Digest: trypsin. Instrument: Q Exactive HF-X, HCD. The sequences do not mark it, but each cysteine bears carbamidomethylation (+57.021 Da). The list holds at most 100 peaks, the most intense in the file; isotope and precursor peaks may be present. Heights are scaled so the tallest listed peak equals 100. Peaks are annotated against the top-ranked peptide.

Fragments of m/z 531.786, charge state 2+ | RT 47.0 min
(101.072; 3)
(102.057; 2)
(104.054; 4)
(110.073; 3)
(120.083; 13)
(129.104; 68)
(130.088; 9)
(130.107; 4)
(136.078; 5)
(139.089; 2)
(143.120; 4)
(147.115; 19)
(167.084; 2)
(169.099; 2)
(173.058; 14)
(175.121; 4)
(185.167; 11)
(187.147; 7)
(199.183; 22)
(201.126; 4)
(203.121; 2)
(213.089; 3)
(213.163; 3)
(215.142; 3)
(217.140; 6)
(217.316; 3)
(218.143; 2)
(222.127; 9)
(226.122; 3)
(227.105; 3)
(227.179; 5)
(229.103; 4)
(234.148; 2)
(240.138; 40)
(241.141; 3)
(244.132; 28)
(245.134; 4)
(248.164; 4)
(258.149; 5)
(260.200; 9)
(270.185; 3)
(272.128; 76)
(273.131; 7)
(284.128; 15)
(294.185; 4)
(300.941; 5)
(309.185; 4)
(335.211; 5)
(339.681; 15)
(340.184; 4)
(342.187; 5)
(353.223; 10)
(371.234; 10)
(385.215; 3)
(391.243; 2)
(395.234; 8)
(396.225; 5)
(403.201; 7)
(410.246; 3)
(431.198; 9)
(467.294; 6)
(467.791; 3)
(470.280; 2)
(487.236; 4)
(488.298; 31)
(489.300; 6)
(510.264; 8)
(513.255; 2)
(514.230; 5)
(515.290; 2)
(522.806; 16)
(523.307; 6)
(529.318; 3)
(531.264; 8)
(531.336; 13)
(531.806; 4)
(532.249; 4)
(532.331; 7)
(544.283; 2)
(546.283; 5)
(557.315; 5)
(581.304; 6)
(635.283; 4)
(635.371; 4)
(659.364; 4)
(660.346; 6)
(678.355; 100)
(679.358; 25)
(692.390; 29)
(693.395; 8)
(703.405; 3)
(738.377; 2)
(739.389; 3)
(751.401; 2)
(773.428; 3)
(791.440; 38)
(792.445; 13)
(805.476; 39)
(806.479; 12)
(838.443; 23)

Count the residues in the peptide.
Residue count: 10.

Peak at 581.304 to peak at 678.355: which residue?
They sit 97.051 apart, and that matches proline (P) (residue mass 97.053).

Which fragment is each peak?
147.12: y1 +K, 248.16: y2 +T, 395.23: y3 +F, 510.26: y4 +D, 581.30: y5 +A, 678.36: y6 +P, 339.68: y6++, 791.44: y7 +L, 396.23: y7++, 173.06: b2 +DG, 272.13: b3 +V, 385.22: b4 +L, 129.10: y1-H2O, 130.09: y1-NH3, 660.35: y6-H2O, 773.43: y7-H2O, 244.13: a3, 270.19: internal GVL, 284.13: internal PAD, 431.20: internal PADF, 532.25: internal PADFT, 120.08: immonium F, 130.11: y1-H2O isotope, 245.13: a3 isotope, 273.13: b3 isotope, 340.18: y6++ isotope, 679.36: y6 isotope, 792.45: y7 isotope

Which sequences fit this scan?
1. DGVLPADFTK [near certain]

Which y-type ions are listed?
y1, y2, y3, y4, y5, y6 and y7.

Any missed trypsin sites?
No missed cleavages.